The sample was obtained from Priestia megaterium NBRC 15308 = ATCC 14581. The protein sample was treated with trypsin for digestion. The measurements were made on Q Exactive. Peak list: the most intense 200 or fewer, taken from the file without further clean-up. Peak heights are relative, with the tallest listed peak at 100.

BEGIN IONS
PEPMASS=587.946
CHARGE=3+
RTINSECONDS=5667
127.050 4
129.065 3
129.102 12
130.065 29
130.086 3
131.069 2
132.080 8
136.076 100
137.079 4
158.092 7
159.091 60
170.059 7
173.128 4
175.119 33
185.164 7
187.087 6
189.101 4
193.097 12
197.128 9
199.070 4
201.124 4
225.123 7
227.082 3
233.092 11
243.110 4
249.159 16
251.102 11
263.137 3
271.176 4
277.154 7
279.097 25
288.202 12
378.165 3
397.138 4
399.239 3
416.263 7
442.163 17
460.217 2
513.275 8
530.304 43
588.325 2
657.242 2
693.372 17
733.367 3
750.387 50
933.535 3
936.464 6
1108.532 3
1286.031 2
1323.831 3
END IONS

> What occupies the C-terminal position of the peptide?
It is arginine (R).

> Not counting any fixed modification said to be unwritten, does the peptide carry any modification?
No, nothing to report.

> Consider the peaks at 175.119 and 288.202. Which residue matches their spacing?
Difference 113.083, in line with leucine or isoleucine (L/I) (residue mass 113.084).

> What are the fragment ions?
Imm-Y 136.076; Imm-Y+i 137.079; y1-17 158.092; Imm-W 159.091; y1 175.119; internal NQ 243.110; internal YI-28 249.159; a2 251.102; y2-17 271.176; internal YI 277.154; b2 279.097; y2 288.202; y3-17 399.239; y3 416.263; b3 442.163; y7-17(2+) 460.217; y4-17 513.275; y4 530.304; y5 693.372; y6-17 733.367; y6 750.387; y7 936.464; y9 1108.532

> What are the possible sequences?
YDYIVGDWGYNQLR - 99%

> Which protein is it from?
DUF1027 domain-containing protein (BG04_1972, A0A0B6A8M9), residues 35 to 48.

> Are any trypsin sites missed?
Zero missed sites.